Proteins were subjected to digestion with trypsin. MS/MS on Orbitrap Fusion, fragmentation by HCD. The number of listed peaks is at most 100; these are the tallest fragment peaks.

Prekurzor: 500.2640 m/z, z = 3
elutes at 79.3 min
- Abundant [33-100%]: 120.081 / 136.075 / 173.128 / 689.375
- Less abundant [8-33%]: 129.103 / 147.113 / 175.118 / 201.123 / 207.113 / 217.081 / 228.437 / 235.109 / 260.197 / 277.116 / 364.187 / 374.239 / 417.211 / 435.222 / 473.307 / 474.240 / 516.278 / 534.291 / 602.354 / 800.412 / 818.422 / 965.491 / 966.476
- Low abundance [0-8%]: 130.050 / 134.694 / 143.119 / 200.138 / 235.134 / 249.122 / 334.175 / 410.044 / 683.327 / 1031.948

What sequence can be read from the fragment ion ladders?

The precursor appears at m/z 500.2640 with charge 3+; its neutral mass is 1497.770 Da.

Start at 19.018 (water plus a proton) and follow the y series from the C-terminus:
y1 147.113: +128.095 = K
y2 260.197: +113.084 = L/I
y3 374.239: +114.042 = N
y4 473.307: +99.068 = V
y5 602.354: +129.047 = E
y6 689.375: +87.021 = S
y7 818.422: +129.047 = E
y8 965.491: +147.069 = F
Gap between the last y ion and the whole peptide (MH+): 533.29 = a gap of unknown composition

Series: b; read from: N-terminus; start: a proton (1.007):
b2 201.123: +200.116 = a mass that would fit L/I + S, or T + V
b3 364.187: +163.064 = Y
b4 435.222: +71.035 = A
b5 534.291: +99.069 = V

That gives <gap 200.116>YAVFESEVNLK; these steps do not settle the rest. I and L are not distinguished.

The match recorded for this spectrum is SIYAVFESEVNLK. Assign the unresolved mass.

SI accounts for the 200.116 gap (calc. 200.116).
Calculated mass 1497.772 Da; observed 1497.770 Da.

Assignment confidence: 0.99
Fragment annotation: 147.113 -> y1, 260.197 -> y2, 374.239 -> y3, 473.307 -> y4, 602.354 -> y5, 689.375 -> y6, 818.422 -> y7, 965.491 -> y8, 201.123 -> b2, 364.187 -> b3, 435.222 -> b4, 534.291 -> b5, 129.103 -> y1-H2O, 800.412 -> y7-H2O, 474.240 -> y8-H2O++, 417.211 -> b4-H2O, 516.278 -> b5-H2O, 173.128 -> a2, 207.113 -> internal YA-CO, 217.081 -> internal ES, 235.109 -> internal YA, 249.122 -> internal FE-CO, 277.116 -> internal FE, 334.175 -> internal YAV, 120.081 -> immonium F, 136.075 -> immonium Y